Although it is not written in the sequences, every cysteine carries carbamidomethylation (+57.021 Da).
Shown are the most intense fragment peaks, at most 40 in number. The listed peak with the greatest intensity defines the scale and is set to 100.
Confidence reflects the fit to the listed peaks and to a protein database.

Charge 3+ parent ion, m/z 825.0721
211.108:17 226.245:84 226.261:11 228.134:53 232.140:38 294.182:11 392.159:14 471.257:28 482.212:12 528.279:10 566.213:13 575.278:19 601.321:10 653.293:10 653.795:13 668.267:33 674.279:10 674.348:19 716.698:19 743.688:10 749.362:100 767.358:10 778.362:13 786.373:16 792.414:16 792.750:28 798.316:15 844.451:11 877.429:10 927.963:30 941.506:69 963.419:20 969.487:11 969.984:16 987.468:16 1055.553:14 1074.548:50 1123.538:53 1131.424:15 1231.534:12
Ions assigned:
mz,ion
232.140,y2
575.278,y5
674.348,y6
844.451,y8
941.506,y9
471.257,y9++
1055.553,y10
528.279,y10++
927.963,y17++
1123.538,y20++
749.362,y20+++
228.134,b2
969.487,y18-H3PO4++
1074.548,y20-H3PO4++
211.108,b2-NH3
792.414,precursor-H3PO4+++
392.159,internal PLT[+79.9663]
792.750,precursor-H3PO4+++ 13C
969.984,y18-H3PO4++ 13C
Proposed peptide: VQPLT[+79.9663]PSKDDEKNPGLVEVDGR
How sure: 85%
Lower-ranked matches: something else (confidence 15%)
Calculated monoisotopic mass: 2472.1897 Da | Error: +1.9 ppm | Share of listed intensity explained: 62% | Bonds covered: 8 of 21 | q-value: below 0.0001 | Order taken from the database: V1-Q2, P3-T5, P6-K12, G15-L16, E18-D20, G21-R22

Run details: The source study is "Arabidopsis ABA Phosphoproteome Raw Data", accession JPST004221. The biological material was derived from Arabidopsis thaliana. Conditions of this sample: strain: Col-0; genotype: wild type; material: shoot; treatment: abscisic acid (ABA); dose: 50 µM; time: 90 min; extract: phosphopeptide enrichment (HAMMOC). Proteins were digested with trypsin. Instrument: Q Exactive; fragmentation: HCD.